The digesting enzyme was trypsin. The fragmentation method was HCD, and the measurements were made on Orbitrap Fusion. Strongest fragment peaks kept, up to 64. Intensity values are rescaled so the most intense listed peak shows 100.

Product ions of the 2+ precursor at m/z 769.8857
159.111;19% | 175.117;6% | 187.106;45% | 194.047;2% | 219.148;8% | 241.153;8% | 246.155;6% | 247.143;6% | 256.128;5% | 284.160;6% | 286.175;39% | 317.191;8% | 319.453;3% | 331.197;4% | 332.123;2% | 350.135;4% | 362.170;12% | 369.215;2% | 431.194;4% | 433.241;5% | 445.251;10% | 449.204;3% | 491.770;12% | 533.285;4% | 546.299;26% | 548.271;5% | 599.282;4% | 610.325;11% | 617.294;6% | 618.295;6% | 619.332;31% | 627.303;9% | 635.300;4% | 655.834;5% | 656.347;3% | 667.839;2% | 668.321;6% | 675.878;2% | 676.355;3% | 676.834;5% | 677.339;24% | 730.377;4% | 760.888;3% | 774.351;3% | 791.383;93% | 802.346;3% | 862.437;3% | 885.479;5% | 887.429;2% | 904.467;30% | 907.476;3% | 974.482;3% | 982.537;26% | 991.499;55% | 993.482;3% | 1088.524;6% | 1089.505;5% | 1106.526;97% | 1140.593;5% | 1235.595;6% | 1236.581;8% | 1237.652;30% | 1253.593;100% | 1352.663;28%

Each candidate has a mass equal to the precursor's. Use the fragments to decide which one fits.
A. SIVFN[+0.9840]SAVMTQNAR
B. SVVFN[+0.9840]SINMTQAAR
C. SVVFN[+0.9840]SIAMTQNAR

B
Matching b and y ions: 2 for A, 20 for B and 15 for C.

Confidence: 99%
Fragment ions:
175.12	y1
246.16	y2
317.19	y3
445.25	y4
546.30	y5
677.34	y6
791.38	y7
904.47	y8
991.50	y9
1106.53	y10
1253.59	y11
627.30	y11 2+
1352.66	y12
676.83	y12 2+
187.11	b2
286.18	b3
433.24	b4
548.27	b5
635.30	b6
862.44	b8
774.35	y7-NH3
887.43	y8-NH3
974.48	y9-NH3
1088.52	y10-H2O
1089.51	y10-NH3
1235.60	y11-H2O
618.30	y11-H2O 2+
668.32	y12-NH3 2+
617.29	b6-H2O
730.38	b7-H2O
159.11	a2
760.89	precursor-H2O 2+
219.15	int VF-CO
247.14	int VF
332.12	int FN[+0.9840]S-H2O
350.14	int FN[+0.9840]S
362.17	int VFN[+0.9840]
449.20	int VFN[+0.9840]S